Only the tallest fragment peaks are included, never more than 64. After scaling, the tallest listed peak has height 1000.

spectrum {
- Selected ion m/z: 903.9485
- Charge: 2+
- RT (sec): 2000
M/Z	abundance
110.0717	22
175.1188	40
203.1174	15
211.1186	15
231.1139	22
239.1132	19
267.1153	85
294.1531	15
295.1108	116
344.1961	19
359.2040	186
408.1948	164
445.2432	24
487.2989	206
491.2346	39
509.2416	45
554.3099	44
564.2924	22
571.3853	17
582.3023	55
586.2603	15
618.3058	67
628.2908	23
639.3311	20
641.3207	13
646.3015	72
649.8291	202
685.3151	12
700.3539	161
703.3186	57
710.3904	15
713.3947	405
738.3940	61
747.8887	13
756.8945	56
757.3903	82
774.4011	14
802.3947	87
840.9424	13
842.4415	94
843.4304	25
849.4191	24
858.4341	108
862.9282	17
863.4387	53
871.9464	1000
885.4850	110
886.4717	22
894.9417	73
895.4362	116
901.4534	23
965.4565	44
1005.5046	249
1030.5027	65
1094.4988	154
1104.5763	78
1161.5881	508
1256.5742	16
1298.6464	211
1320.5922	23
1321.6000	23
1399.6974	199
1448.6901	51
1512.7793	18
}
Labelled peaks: [(110.0717, "H immonium"), (175.1188, "y1"), (211.1186, "int(TH-CO)"), (231.1139, "b2-CH4SO"), (239.1132, "int(TH)"), (267.1153, "a2"), (295.1108, "b2"), (344.1961, "b3-CH4SO"), (359.2040, "y3"), (408.1948, "b3"), (445.2432, "b4-CH4SO"), (487.2989, "y4"), (491.2346, "b4-H2O"), (509.2416, "b4"), (582.3023, "b5-CH4SO"), (618.3058, "a5"), (628.2908, "b5-H2O"), (641.3207, "y11-NH3²⁺"), (646.3015, "b5"), (649.8291, "y11²⁺"), (685.3151, "b6-H2O"), (700.3539, "y12²⁺"), (703.3186, "b6"), (713.3947, "y6"), (738.3940, "b7-CH4SO"), (747.8887, "y13-H2O²⁺"), (756.8945, "y13²⁺"), (757.3903, "y13²⁺ 13C"), (774.4011, "a7"), (802.3947, "b7"), (842.4415, "y7"), (871.9464, "precursor-CH4SO²⁺"), (894.9417, "precursor-H2O²⁺"), (895.4362, "precursor-NH3²⁺"), (901.4534, "b8-CH4SO"), (965.4565, "b8"), (1005.5046, "y8"), (1030.5027, "b9-CH4SO"), (1094.4988, "b9"), (1104.5763, "y9"), (1161.5881, "y10"), (1298.6464, "y11"), (1320.5922, "b11"), (1321.6000, "b11 13C"), (1399.6974, "y12"), (1448.6901, "b12"), (1512.7793, "y13")]
Interpretation: M[Oxidation]FITHGVYEPEKPSR (near certain, 99%)
Modified residues: oxidation on M1
Formula: C81H123N21O24S
Theoretical neutral mass: 1805.8771 Da
Explained intensity: 91%

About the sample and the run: The sample was sourced from Homo sapiens. Enzyme used for proteolysis: trypsin. Fragmentation | HCD.